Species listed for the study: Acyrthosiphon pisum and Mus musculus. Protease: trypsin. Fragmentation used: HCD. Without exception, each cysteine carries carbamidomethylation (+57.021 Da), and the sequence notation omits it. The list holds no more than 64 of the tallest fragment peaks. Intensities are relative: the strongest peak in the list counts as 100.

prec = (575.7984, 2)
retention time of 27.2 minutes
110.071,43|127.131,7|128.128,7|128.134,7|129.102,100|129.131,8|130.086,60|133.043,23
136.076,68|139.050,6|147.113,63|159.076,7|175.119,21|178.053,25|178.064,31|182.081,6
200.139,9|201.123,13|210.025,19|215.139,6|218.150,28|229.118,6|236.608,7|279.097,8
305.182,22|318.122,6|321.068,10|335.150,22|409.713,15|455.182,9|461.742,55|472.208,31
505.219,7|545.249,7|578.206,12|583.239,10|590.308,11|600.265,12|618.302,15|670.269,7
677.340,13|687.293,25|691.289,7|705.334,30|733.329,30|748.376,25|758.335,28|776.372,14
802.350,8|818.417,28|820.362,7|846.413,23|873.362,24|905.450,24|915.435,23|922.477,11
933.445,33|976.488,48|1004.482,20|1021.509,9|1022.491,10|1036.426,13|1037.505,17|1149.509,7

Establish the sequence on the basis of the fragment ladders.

The neutral mass calculated from the precursor m/z 575.7984 and charge 2+ is 1149.582 Da.

y ions: C-terminus first, starting mass water plus a proton (19.018):
y1 147.113: +128.095 = K
y2 218.150: +71.037 = A
y3 305.182: +87.032 = S
y? 922.477: +617.295 = a gap (residues unknown)
y? 1037.505: +115.028 = D
Step from the final y ion to the whole peptide (MH+): 113.08 = L/I

Reading from the N-terminal end, the b series starts at a proton (1.007):
b2 229.118: +228.111 = a gap consistent with D + L/I, or E + V, or M + P
b4 545.249: +316.131 = a gap consistent with C(+57.02) + R
b6 733.329: +188.080 = a gap consistent with G + M, or S + T
b7 846.413: +113.084 = L/I
b8 933.445: +87.032 = S
b9 1004.482: +71.037 = A
From the final b ion to the whole peptide (MH+ minus water): 128.10 = K

These singly charged ions give only part of the sequence: LD{316.131}{188.080}LSAK. Leu and Ile weigh the same, so both are written L.

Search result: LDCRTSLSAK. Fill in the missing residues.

C[Carbamidomethyl]R weighs 316.132, for the gap of 316.131.
TS weighs 188.080, for the gap of 188.080.
Its calculated mass is 1149.581 Da, and the precursor gives 1149.582.

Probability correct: 99%
Labelled peaks: 129.102 -> y1-18 | 147.113 -> y1 | 130.086 -> y1-17 | 461.742 -> y8(2+) | 976.488 -> a9 | 933.445 -> b8 | 705.334 -> a6 | 733.329 -> b6 | 218.150 -> y2 | 818.417 -> a7 | 905.450 -> y8-17 | 133.043 -> immonium C(cam) | 915.435 -> b8-18 | 846.413 -> b7 | 305.182 -> y3 | 1004.482 -> b9 | 1037.505 -> y9 | 201.123 -> a2 | 922.477 -> y8 | 200.139 -> y2-18 | 505.219 -> internal-CRTS | 545.249 -> b4 | 229.118 -> b2